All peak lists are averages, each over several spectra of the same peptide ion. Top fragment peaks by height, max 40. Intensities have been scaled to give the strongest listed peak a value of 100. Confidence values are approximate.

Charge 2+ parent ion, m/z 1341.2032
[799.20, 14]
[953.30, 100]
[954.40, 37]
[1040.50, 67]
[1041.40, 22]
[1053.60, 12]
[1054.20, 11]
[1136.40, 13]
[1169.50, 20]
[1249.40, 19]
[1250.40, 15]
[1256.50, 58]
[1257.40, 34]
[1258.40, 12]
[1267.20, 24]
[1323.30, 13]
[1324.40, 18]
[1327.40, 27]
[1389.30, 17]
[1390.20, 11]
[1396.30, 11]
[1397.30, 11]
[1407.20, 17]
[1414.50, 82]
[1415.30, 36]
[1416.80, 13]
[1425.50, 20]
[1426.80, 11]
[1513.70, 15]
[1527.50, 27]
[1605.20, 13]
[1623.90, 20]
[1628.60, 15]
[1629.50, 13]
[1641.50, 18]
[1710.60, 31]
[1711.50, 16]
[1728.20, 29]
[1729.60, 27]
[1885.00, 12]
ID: LDEILAAAQQTISASESPGPGGLASLGK
Confidence: very likely
Modified residues: none
Chemical formula: C115H193N31O42
Matched intensity: 68%
Cleavages seen: 9 of 27
Source protein: SH3 and multiple ankyrin repeat domains protein 1 (Shank1, Q9WV48)
Protein positions: 830-857
Species: Rattus norvegicus
Annotated peaks:
| m/z | ion |
|---|---|
| 799.20 | y9 |
| 953.30 | y11 |
| 954.40 | y11 isotope |
| 1040.50 | y12 |
| 1041.40 | y12 isotope |
| 1136.40 | b11-H2O |
| 1169.50 | y13 |
| 1249.40 | b12-H2O |
| 1256.50 | y14 |
| 1257.40 | y14 isotope |
| 1327.40 | y15 |
| 1414.50 | y16 |
| 1415.30 | y16 isotope |
| 1425.50 | b14 |
| 1527.50 | y17 |
| 1628.60 | y18 |
| 1629.50 | y18 isotope |
| 1641.50 | b16 |
| 1710.60 | b17-H2O |
| 1711.50 | b17-H2O isotope |

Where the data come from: Biological source: Rattus norvegicus. Peptides were fragmented with CID. Fragment m/z values are accurate only to about 0.5.